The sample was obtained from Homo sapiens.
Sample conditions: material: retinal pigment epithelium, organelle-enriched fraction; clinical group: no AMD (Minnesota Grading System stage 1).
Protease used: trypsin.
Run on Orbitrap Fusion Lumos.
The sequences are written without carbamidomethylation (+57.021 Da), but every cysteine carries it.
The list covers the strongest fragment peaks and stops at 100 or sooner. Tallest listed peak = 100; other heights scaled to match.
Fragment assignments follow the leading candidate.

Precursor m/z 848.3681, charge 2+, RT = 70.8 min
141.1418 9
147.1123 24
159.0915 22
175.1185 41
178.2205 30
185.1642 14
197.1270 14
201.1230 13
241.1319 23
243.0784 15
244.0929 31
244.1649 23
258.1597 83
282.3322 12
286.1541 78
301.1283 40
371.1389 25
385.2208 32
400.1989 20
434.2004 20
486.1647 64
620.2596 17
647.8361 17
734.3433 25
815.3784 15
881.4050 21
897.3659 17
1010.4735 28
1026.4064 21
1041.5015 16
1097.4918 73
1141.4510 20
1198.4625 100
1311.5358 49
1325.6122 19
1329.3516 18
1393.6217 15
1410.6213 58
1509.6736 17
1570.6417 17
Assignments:
147.1123: y1
244.1649: y2
734.3433: y6
881.4050: y7
1010.4735: y8
1097.4918: y9
1325.6122: y11
243.0784: b2
371.1389: b3
486.1647: b4
Peptide call: (pyro)-EMQDLSEFCSDKPK [fair, 75%]
Measured neutral mass: 1694.722 Da